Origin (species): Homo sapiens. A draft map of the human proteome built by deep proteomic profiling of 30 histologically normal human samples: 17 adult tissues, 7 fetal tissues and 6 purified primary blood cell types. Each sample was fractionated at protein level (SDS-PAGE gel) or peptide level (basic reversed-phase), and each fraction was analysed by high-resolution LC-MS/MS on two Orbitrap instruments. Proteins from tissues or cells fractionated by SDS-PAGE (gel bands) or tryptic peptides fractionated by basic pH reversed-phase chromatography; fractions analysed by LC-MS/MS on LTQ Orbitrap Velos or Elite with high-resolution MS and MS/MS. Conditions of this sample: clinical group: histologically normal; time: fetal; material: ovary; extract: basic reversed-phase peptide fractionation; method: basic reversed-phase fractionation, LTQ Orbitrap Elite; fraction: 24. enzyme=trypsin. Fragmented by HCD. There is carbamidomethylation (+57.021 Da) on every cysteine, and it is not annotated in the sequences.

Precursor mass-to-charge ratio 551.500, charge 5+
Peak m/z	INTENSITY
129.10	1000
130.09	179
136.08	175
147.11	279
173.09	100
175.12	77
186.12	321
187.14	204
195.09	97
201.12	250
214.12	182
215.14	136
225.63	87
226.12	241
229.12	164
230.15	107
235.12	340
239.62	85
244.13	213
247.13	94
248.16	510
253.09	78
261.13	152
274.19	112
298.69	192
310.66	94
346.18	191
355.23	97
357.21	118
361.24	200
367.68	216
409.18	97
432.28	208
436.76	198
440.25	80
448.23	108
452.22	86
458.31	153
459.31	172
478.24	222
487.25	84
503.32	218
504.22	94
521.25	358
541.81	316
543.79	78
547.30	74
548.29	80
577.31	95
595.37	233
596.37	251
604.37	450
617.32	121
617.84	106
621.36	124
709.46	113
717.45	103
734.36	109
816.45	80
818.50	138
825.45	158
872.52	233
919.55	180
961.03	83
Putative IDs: {"[Carbamyl]-DKPHVNVGTIGHVDHGKTTLTAAITK": 0.99}
Bonds covered: 15 of 25 | Protein match: Elongation factor Tu, mitochondrial (TUFM, P49411) | Position in protein: 57-82 | Species: Homo sapiens | Neutral mass: 2752.464 Da
Marked peaks: 147.11 = y1+ | 248.16 = y2+ | 361.24 = y3+ | 432.28 = y4+ | 503.32 = y5+ | 604.37 = y6+ | 717.45 = y7+ | 818.50 = y8+ | 919.55 = y9+ | 621.36 = y12++ | 825.45 = y16++ | 961.03 = y19++ | 521.25 = b4+ | 261.13 = b4++ | 310.66 = b5++ | 734.36 = b6+ | 367.68 = b6++ | 129.10 = y1-H2O+ | 130.09 = y1-NH3+ | 230.15 = y2-H2O+ | 816.45 = y16-H2O++ | 504.22 = b4-NH3+ | 487.25 = b9-H2O++ | 543.79 = b10-H2O++ | 226.12 = internal-TAA-H2O | 244.13 = internal-TAA | 357.21 = internal-LTAA | 409.18 = internal-GHVD | 448.23 = internal-PHVN | 547.30 = internal-PHVNV